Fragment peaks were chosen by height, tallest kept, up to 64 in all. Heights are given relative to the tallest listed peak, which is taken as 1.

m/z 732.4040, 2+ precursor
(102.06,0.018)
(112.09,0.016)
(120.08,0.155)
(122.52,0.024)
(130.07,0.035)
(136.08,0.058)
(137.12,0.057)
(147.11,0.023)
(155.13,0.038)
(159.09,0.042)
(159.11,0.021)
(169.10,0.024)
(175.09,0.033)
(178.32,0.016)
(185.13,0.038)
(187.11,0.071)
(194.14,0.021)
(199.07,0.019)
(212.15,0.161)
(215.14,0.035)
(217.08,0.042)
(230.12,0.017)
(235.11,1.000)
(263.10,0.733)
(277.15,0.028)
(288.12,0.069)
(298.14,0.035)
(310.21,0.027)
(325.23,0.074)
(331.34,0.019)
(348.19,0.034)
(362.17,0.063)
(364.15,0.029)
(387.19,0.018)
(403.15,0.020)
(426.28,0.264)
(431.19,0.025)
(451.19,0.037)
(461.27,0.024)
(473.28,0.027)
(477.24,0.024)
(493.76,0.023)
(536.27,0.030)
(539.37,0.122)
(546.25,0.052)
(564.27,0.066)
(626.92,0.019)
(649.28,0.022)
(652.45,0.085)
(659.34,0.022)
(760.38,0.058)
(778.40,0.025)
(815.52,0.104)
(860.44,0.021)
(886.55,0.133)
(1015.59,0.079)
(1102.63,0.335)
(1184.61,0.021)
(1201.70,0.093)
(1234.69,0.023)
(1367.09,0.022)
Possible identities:
* DFVSEAYLITLGK[Label:13C(6)15N(2)] | 0.45
* DFVSEAYLLTLGK[Label:13C(6)15N(2)] | 0.45
Neutral mass: 1462.793 Da
Peak identities (top candidate): [(102.06, "imm. E"), (120.08, "imm. F"), (136.08, "imm. Y"), (137.12, "y1-H2O"), (155.13, "y1"), (159.11, "VS-CO internal"), (169.10, "VS-H2O internal"), (187.11, "VS internal"), (194.14, "y2-H2O"), (199.07, "SE-H2O internal"), (212.15, "y2"), (215.14, "IT internal"), (217.08, "SE internal"), (235.11, "a2"), (263.10, "b2"), (277.15, "YL internal"), (288.12, "SEA internal"), (325.23, "y3"), (348.19, "AYL internal"), (362.17, "b3"), (364.15, "EAY internal"), (387.19, "VSEA internal"), (426.28, "y4"), (431.19, "b4-H2O"), (451.19, "SEAY internal"), (539.37, "y5"), (652.45, "y6"), (815.52, "y7"), (886.55, "y8"), (1015.59, "y9"), (1102.63, "y10"), (1201.70, "y11")]

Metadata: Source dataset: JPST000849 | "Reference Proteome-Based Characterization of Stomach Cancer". The analysed material came from Homo sapiens. Sample conditions: strain: SNU-16; material: cells; health: stomach cancer; fraction: fraction 6. Enzyme: trypsin. Instrument: Q Exactive; fragmentation: HCD.